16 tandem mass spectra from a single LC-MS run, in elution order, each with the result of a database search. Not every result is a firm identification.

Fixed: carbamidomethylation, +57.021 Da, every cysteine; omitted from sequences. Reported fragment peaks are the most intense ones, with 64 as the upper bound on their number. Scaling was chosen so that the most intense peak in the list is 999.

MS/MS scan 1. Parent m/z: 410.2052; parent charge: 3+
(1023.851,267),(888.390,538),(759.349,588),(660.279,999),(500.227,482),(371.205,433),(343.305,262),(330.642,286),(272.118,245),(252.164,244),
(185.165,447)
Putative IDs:
1) VLQEVCEHSK - 90%
Mass error: +1.6 ppm
Matched intensity: 69%
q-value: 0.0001
Organism: Rattus norvegicus
Order taken from the database: V1-Q3, C6-E7, H8-K10
Labelled peaks:
* 371.205 = y(3)+
* 660.279 = y(5)+
* 330.642 = y(5)++
* 759.349 = y(6)+
* 888.390 = y(7)+
* 185.165 = a(2)+

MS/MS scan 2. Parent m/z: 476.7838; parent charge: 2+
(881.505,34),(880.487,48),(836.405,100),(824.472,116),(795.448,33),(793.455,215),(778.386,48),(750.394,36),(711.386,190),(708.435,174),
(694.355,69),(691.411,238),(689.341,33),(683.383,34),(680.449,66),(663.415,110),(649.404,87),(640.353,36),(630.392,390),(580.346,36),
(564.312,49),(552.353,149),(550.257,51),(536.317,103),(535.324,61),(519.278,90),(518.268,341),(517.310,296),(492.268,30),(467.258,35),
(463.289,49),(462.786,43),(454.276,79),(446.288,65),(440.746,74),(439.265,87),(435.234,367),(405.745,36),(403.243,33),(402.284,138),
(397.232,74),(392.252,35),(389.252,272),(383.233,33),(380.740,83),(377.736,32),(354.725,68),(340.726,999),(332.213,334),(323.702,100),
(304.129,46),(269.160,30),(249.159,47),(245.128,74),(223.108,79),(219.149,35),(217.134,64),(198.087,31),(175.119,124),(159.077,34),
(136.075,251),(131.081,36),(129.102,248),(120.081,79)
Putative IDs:
1) KFLFLER - 85%
2) KLFFLER - 5%
Mass error: -1.2 ppm
Matched intensity: 11%
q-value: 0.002
Organism: Rattus norvegicus
Order taken from the database: F2-L3
Labelled peaks for the leading candidate:
* 175.119 = y(1)+
* 564.312 = y(4)+
* 824.472 = y(6)+
* 389.252 = b(3)+
* 536.317 = b(4)+
* 649.404 = b(5)+
* 120.081 = immonium F

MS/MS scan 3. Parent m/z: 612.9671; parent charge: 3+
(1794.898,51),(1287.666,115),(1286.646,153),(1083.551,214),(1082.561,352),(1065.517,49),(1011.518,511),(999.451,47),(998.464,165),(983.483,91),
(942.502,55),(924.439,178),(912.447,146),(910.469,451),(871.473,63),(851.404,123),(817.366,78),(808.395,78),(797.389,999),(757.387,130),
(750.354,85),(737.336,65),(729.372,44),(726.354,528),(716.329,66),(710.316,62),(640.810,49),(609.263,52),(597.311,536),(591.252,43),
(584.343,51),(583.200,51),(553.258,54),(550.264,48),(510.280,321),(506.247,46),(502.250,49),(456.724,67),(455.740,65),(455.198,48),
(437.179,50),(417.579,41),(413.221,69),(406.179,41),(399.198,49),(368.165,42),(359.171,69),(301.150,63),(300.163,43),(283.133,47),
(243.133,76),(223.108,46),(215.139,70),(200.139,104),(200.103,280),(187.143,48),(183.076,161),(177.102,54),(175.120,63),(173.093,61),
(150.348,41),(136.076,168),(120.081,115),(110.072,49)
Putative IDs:
1) AQTSYGFATLAESPHTR - 99%
Mass error: -0.4 ppm
Matched intensity: 64%
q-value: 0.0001
Organism: Rattus norvegicus
Order taken from the database: A1-Q2, S4-Y5, G6-F7, H15-T16
Labelled peaks:
* 175.120 = y(1)+
* 413.221 = y(3)+
* 510.280 = y(4)+
* 597.311 = y(5)+
* 726.354 = y(6)+
* 797.389 = y(7)+
* 399.198 = y(7)++
* 910.469 = y(8)+
* 455.740 = y(8)++
* 1011.518 = y(9)+
* 1082.561 = y(10)+
* 1286.646 = y(12)+
* 200.103 = b(2)+
* 301.150 = b(3)+
* 1065.517 = y(10)-NH3+
* 183.076 = b(2)-NH3+
* 737.336 = b(7)-H2O+
* 173.093 = int. AT
* 187.143 = int. TL-CO
* 215.139 = int. TL
* 110.072 = immonium H
* 120.081 = immonium F
* 136.076 = immonium Y

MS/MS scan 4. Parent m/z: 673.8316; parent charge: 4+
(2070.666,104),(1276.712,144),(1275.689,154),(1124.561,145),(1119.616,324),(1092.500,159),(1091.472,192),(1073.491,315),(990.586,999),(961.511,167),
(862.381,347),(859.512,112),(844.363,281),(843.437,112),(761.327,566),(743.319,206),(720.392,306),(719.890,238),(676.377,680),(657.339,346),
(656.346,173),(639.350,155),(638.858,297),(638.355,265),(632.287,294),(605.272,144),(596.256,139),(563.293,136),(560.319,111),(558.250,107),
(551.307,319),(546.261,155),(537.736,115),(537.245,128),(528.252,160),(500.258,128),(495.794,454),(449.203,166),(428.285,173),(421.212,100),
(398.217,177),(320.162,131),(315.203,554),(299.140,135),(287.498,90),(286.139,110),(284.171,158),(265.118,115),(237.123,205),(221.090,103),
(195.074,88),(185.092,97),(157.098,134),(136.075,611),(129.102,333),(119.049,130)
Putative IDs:
1) KTTDADETQTYYGVEPSLQHLPAK - 90%
Mass error: -2.0 ppm
Matched intensity: 75%
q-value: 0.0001
Organism: Rattus norvegicus
Order taken from the database: K1-D6, Q9-T10, G13-V14, P16-H20, P22-K24
Labelled peaks:
* 315.203 = y(3)+
* 428.285 = y(4)+
* 990.586 = y(9)+
* 495.794 = y(9)++
* 1119.616 = y(10)+
* 560.319 = y(10)++
* 1275.689 = y(12)+
* 638.355 = y(12)++
* 719.890 = y(13)++
* 632.287 = b(6)+
* 761.327 = b(7)+
* 862.381 = b(8)+
* 1091.472 = b(10)+
* 129.102 = y(1)-H2O+
* 676.377 = y(6)-NH3+
* 551.307 = y(10)-H2O++
* 843.437 = y(15)-NH3++
* 157.098 = b(3)-H2O++
* 743.319 = b(7)-H2O+
* 844.363 = b(8)-H2O+
* 1073.491 = b(10)-H2O+
* 537.245 = b(10)-H2O++
* 537.736 = b(10)-NH3++
* 185.092 = int. PS
* 221.090 = int. YG
* 237.123 = int. TY-CO
* 265.118 = int. TY
* 286.139 = int. GVE
* 320.162 = int. YGV
* 449.203 = int. YGVE
* 563.293 = int. PSLQH
* 136.075 = immonium Y
* 638.858 = y(12)++ isotope
* 720.392 = y(13)++ isotope

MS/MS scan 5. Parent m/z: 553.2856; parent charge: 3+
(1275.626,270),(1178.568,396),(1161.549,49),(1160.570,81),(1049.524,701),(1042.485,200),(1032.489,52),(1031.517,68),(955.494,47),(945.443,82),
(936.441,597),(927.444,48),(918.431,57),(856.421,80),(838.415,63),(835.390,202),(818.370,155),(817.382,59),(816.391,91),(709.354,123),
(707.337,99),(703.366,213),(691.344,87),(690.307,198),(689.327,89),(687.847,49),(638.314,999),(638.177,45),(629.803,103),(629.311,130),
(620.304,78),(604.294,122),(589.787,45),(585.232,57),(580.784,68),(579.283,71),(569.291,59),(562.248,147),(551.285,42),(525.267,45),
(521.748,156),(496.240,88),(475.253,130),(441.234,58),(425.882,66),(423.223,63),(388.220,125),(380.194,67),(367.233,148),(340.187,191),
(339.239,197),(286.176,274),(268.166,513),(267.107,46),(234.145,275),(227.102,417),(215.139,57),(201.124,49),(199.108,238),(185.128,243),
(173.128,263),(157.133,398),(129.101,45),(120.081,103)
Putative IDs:
1) EHIIDTFVVESPSGK - 90%
Mass error: -0.6 ppm
Matched intensity: 12%
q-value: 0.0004
Organism: Rattus norvegicus
Order taken from the database: E1-H2, I4-T6, P12-K15
Labelled peaks:
* 388.220 = y(4)+
* 475.253 = y(5)+
* 604.294 = y(6)+
* 703.366 = y(7)+
* 267.107 = b(2)+
* 380.194 = b(3)+
* 709.354 = b(6)+
* 856.421 = b(7)+
* 955.494 = b(8)+
* 129.101 = y(1)-H2O+
* 691.344 = b(6)-H2O+
* 838.415 = b(7)-H2O+
* 120.081 = immonium F

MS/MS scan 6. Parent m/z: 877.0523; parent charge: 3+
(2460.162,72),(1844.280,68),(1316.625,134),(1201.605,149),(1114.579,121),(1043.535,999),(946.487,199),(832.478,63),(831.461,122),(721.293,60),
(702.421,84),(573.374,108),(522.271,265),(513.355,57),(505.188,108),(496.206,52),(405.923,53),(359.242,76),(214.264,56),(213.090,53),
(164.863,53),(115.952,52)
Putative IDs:
1) SSSNESFSSNQSADSAPDEETLALR - 90%
Mass error: -2.8 ppm
Matched intensity: 83%
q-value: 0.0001
Organism: Rattus norvegicus
Order taken from the database: S1-E5, S6-A13, T21-L22, A23-R25
Labelled peaks:
* 359.242 = y(3)+
* 573.374 = y(5)+
* 702.421 = y(6)+
* 831.461 = y(7)+
* 946.487 = y(8)+
* 1043.535 = y(9)+
* 522.271 = y(9)++
* 1114.579 = y(10)+
* 1201.605 = y(11)+
* 1316.625 = y(12)+
* 505.188 = b(5)+
* 721.293 = b(7)-H2O+
* 213.090 = int. PD

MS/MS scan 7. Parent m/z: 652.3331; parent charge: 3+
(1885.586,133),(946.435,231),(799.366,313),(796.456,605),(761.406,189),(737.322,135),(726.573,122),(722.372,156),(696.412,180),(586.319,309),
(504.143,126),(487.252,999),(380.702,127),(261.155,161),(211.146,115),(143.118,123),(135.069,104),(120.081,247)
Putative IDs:
1) DSENKGPAFVNPLVPENK - 90%
Mass error: -1.1 ppm
Matched intensity: 68%
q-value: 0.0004
Organism: Rattus norvegicus
Order taken from the database: D1-A8, V10-N11, P12-L13, P15-E16, N17-K18
Labelled peaks:
* 261.155 = y(2)+
* 487.252 = y(4)+
* 586.319 = y(5)+
* 796.456 = y(7)+
* 799.366 = b(8)+
* 946.435 = b(9)+
* 211.146 = int. PL
* 120.081 = immonium F

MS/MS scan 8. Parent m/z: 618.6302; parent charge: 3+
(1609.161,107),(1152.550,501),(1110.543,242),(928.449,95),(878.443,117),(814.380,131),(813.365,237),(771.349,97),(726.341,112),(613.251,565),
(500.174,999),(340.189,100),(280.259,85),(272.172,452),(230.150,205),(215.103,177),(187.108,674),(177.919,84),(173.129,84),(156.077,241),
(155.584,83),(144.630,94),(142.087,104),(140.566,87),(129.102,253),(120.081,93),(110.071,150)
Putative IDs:
1) DVEETKPELSLLGDGDH - 90%
Mass error: -0.2 ppm
Matched intensity: 64%
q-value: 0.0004
Organism: Rattus norvegicus
Order taken from the database: D1-V2, E3-K6, P7-L9, G13-D16
Labelled peaks:
* 156.077 = y(1)+
* 500.174 = y(5)+
* 613.251 = y(6)+
* 726.341 = y(7)+
* 813.365 = y(8)+
* 1152.550 = y(11)+
* 215.103 = b(2)+
* 187.108 = a(2)+
* 230.150 = int. TK
* 340.189 = int. PEL
* 110.071 = immonium H

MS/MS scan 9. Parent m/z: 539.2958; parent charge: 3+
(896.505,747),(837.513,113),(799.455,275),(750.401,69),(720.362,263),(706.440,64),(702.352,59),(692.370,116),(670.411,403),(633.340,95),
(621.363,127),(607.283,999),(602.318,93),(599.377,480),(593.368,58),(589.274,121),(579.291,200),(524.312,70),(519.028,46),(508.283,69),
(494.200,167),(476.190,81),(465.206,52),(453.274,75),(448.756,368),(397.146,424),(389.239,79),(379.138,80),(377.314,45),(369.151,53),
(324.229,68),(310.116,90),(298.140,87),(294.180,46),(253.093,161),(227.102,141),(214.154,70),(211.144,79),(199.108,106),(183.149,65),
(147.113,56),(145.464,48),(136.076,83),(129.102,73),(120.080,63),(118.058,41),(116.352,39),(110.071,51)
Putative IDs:
1) DHGSPLLPEAPLLEK - 99%
Mass error: +2.4 ppm
Matched intensity: 83%
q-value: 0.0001
Organism: Rattus norvegicus
Order taken from the database: D1-H2, P11-L12, L13-E14
Labelled peaks:
* 147.113 = y(1)+
* 389.239 = y(3)+
* 599.377 = y(5)+
* 670.411 = y(6)+
* 799.455 = y(7)+
* 896.505 = y(8)+
* 448.756 = y(8)++
* 253.093 = b(2)+
* 310.116 = b(3)+
* 397.146 = b(4)+
* 494.200 = b(5)+
* 607.283 = b(6)+
* 720.362 = b(7)+
* 129.102 = y(1)-H2O+
* 379.138 = b(4)-H2O+
* 476.190 = b(5)-H2O+
* 589.274 = b(6)-H2O+
* 702.352 = b(7)-H2O+
* 369.151 = a(4)+
* 579.291 = a(6)+
* 692.370 = a(7)+
* 183.149 = int. PL-CO
* 199.108 = int. PE-CO
* 211.144 = int. PL
* 227.102 = int. PE
* 298.140 = int. PEA
* 324.229 = int. PLL
* 621.363 = int. PLLPEA
* 110.071 = immonium H

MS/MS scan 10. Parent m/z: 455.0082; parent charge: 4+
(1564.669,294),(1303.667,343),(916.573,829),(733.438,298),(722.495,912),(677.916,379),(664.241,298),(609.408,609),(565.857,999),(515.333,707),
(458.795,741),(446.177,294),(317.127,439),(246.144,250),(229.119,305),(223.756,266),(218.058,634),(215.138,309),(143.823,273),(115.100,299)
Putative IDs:
1) GCVEQLTLGHLLVHLK - 99%
Mass error: +0.4 ppm
Matched intensity: 79%
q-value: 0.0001
Organism: Rattus norvegicus
Order taken from the database: G1-C2, Q5-L6, G9-H10, L12-K16
Labelled peaks:
* 609.408 = y(5)+
* 722.495 = y(6)+
* 916.573 = y(8)+
* 458.795 = y(8)++
* 515.333 = y(9)++
* 565.857 = y(10)++
* 218.058 = b(2)+
* 317.127 = b(3)+
* 446.177 = b(4)+
* 677.916 = y(12)-NH3++
* 1303.667 = b(12)-H2O+
* 215.138 = int. LT
* 229.119 = int. VE

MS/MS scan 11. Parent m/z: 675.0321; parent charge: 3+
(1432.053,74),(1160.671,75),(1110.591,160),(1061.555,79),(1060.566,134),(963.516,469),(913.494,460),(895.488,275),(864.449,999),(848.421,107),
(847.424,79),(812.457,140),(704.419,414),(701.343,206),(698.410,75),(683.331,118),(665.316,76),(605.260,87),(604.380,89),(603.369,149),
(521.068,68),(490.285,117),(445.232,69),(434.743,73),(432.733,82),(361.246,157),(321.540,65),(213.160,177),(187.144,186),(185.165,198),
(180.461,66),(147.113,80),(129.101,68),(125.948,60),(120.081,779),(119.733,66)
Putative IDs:
1) LVLKEDNTFVCTLETLK - 99%
Mass error: +1.8 ppm
Matched intensity: 77%
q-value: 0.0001
Organism: Rattus norvegicus
Order taken from the database: L1-V2, L3-D6, T15-L16
Labelled peaks:
* 147.113 = y(1)+
* 361.246 = y(3)+
* 490.285 = y(4)+
* 603.369 = y(5)+
* 704.419 = y(6)+
* 864.449 = y(7)+
* 432.733 = y(7)++
* 963.516 = y(8)+
* 1110.591 = y(9)+
* 213.160 = b(2)+
* 698.410 = b(6)+
* 812.457 = b(7)+
* 913.494 = b(8)+
* 1060.566 = b(9)+
* 129.101 = y(1)-H2O+
* 847.424 = y(7)-NH3+
* 895.488 = b(8)-H2O+
* 185.165 = a(2)+
* 445.232 = int. TLET
* 120.081 = immonium F

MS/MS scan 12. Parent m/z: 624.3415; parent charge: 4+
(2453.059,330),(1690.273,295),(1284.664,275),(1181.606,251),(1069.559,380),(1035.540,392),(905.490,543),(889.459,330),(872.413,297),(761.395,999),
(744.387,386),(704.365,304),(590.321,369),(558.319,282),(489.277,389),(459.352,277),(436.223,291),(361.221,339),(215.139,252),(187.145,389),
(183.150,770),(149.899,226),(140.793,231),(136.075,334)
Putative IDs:
1) LTPIPSISAHLQAYLQGNTQVSR - 90%
Mass error: +1.2 ppm
Matched intensity: 52%
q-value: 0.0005
Organism: Rattus norvegicus
Order taken from the database: L1-T2, P3-I4, P5-L15, V21-R23
Labelled peaks:
* 361.221 = y(3)+
* 489.277 = y(4)+
* 590.321 = y(5)+
* 704.365 = y(6)+
* 761.395 = y(7)+
* 889.459 = y(8)+
* 1035.540 = y(19)++
* 215.139 = b(2)+
* 872.413 = y(8)-NH3+
* 436.223 = y(8)-H2O++
* 187.145 = a(2)+
* 136.075 = immonium Y

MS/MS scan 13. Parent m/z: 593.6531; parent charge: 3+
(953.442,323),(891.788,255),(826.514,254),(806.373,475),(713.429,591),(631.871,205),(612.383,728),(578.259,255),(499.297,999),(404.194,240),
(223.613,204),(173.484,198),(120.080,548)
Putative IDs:
1) FPDIHDLDLTLLNPR - 90%
Mass error: +0.7 ppm
Matched intensity: 70%
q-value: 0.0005
Organism: Rattus norvegicus
Order taken from the database: F1-D8, L12-R15
Labelled peaks:
* 499.297 = y(4)+
* 612.383 = y(5)+
* 713.429 = y(6)+
* 826.514 = y(7)+
* 953.442 = b(8)+
* 578.259 = int. PDIHD
* 120.080 = immonium F

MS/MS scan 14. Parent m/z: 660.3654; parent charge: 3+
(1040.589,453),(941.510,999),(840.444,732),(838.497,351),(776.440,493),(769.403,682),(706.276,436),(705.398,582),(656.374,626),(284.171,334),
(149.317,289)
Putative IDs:
1) IPNIFAIGDVVAGPM[Oxidation]LAHK - 90%
Mass error: +1.7 ppm
Matched intensity: 72%
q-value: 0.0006
Organism: Rattus norvegicus
Order taken from the database: I1-A6, I7-D9, G13-A17, H18-K19
Labelled peaks:
* 284.171 = y(2)+
* 769.403 = y(7)+
* 840.444 = y(8)+
* 656.374 = b(6)+
* 941.510 = b(9)+
* 1040.589 = b(10)+
* 776.440 = y(8)-CH4SO+

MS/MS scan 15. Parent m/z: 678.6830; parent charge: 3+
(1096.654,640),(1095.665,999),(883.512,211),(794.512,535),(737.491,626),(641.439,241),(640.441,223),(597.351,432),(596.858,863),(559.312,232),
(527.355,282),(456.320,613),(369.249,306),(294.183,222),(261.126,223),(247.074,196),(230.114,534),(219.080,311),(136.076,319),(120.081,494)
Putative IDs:
1) DMLCITEETFGPLAPVIK - 90%
Mass error: +2.9 ppm
Matched intensity: 42%
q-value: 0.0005
Organism: Rattus norvegicus
Order taken from the database: D1-M2, L3-F10, P15-K18
Labelled peaks:
* 456.320 = y(4)+
* 527.355 = y(5)+
* 640.441 = y(6)+
* 737.491 = y(7)+
* 369.249 = y(7)++
* 794.512 = y(8)+
* 247.074 = b(2)+
* 219.080 = a(2)+
* 120.081 = immonium F

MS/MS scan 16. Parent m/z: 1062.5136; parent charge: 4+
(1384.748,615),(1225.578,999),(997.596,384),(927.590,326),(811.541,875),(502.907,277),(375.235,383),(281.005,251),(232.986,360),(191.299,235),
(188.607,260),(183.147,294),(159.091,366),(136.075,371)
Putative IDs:
1) KSDLFQDDLYPDTAGPDAALEAEDWVSGQDADPILISLR - 60%
2) something unlisted - 40%
Labelled peaks:
* 375.235 = y(3)+
* 811.541 = y(7)+
* 997.596 = y(9)+
* 1384.748 = y(13)+
* 1225.578 = b(10)+
* 136.075 = immonium Y
* 159.091 = immonium W

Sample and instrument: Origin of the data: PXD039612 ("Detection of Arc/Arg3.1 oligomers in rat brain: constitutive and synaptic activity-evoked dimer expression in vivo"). The biological material was derived from Rattus norvegicus. The protease used was trypsin. MS2 spectra: HCD, acquired on Orbitrap Exploris 480.